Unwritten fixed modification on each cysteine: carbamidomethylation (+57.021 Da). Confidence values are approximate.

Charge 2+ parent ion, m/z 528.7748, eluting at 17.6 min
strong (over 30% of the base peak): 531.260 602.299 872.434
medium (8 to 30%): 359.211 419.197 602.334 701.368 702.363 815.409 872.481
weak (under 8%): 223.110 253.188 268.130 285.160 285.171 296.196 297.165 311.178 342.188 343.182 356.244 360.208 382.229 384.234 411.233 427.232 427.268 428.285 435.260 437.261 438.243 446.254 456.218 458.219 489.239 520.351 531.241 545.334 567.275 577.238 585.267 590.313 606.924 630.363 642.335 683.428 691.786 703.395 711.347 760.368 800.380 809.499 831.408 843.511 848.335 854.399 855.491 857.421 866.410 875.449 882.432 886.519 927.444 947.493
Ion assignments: 359.211 -> y3 +SPR, 531.260 -> y5 +GD, 602.299 -> y6 +A, 701.368 -> y7 +V, 815.409 -> y8 +N, 872.434 -> y9 +G, 585.267 -> y6-NH3, 437.261 -> b5-H2O, 438.243 -> b5-NH3, 285.160 -> internal LGN
Call: ALGNVAGDSPR 99%
Error: -0.9 ppm | Backbone bonds with an ion: 6 of 10 | Specificity: one end was not made by the enzyme | Order not fixed by the main ion series: A1-L2, G7-D8, S9-R11

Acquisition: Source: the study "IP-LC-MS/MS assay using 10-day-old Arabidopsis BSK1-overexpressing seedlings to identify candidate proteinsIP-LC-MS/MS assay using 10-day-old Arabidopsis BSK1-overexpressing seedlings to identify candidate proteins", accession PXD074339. This sample is of Arabidopsis thaliana origin. Experimental condition: material: seedlings; time: 10 days; extract: anti-GFP immunoprecipitation. Digest: trypsin. MS/MS on timsTOF Pro, fragmentation by CID.